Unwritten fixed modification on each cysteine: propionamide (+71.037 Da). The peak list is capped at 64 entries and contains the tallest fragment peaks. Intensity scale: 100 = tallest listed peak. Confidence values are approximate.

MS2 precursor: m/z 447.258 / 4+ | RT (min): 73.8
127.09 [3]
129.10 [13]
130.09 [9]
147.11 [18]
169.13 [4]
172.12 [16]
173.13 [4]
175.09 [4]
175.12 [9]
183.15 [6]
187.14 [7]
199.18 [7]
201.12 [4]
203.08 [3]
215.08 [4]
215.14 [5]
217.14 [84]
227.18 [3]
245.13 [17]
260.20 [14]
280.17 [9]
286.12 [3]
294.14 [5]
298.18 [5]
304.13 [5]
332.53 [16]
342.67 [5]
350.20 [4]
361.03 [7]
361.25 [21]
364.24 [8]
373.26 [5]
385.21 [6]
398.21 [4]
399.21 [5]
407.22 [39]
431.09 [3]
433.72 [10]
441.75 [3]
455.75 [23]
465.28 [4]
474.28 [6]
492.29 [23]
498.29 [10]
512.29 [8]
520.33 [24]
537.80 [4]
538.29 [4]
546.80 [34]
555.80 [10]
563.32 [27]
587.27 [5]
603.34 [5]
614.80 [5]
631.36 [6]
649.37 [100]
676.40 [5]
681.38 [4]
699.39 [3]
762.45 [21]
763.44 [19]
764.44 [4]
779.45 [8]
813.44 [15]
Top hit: LLHTPHNPISLAMTLK (very strong, 99%)
Modified residues: none | Formula: C81H136N22O21S | Monoisotopic mass: 1784.9971 Da | Explained intensity: 49% | Cleavages seen: 13 of 15 | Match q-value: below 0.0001 | From protein: O-phosphoseryl-tRNA(Sec) selenium transferase (SEPSECS, Q9HD40) | Location: 363-378 | Protein's organism: Homo sapiens | Order not shown by the fragments: P5-H6
Peak annotations:
127.09 [3] none
129.10 [13] y(1)-H2O
130.09 [9] y(1)-NH3
147.11 [18] y(1)
169.13 [4] none
172.12 [16] none
173.13 [4] int IS-CO
175.09 [4] int AM-CO
175.12 [9] none
183.15 [6] none
187.14 [7] int TL-CO
199.18 [7] a(2)
201.12 [4] int IS
203.08 [3] int AM
215.08 [4] none
215.14 [5] int TL
217.14 [84] none
227.18 [3] b(2)
245.13 [17] none
260.20 [14] y(2)
280.17 [9] int PIS-H2O
286.12 [3] int AMT-H2O
294.14 [5] none
298.18 [5] int PIS
304.13 [5] int AMT
332.53 [16] none
342.67 [5] none
350.20 [4] b(6)²⁺
361.03 [7] none
361.25 [21] y(3)
364.24 [8] b(3)
373.26 [5] none
385.21 [6] none
398.21 [4] b(7)-H2O²⁺
399.21 [5] none
407.22 [39] b(7)²⁺
431.09 [3] none
433.72 [10] none
441.75 [3] none
455.75 [23] b(8)²⁺
465.28 [4] b(4)
474.28 [6] y(4)-H2O
492.29 [23] y(4)
498.29 [10] none
512.29 [8] b(9)²⁺
520.33 [24] none
537.80 [4] none
538.29 [4] none
546.80 [34] b(10)-H2O²⁺
555.80 [10] b(10)²⁺
563.32 [27] y(5)
587.27 [5] none
603.34 [5] b(11)-H2O²⁺
614.80 [5] none
631.36 [6] none
649.37 [100] none
676.40 [5] y(6)
681.38 [4] b(6)-H2O
699.39 [3] b(6)
762.45 [21] none
763.44 [19] y(7)
764.44 [4] none
779.45 [8] none
813.44 [15] b(7)

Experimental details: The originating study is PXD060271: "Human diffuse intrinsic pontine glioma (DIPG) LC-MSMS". Sample: Homo sapiens. The sample was digested using trypsin. Instrument = Q Exactive HF; fragmentation = HCD.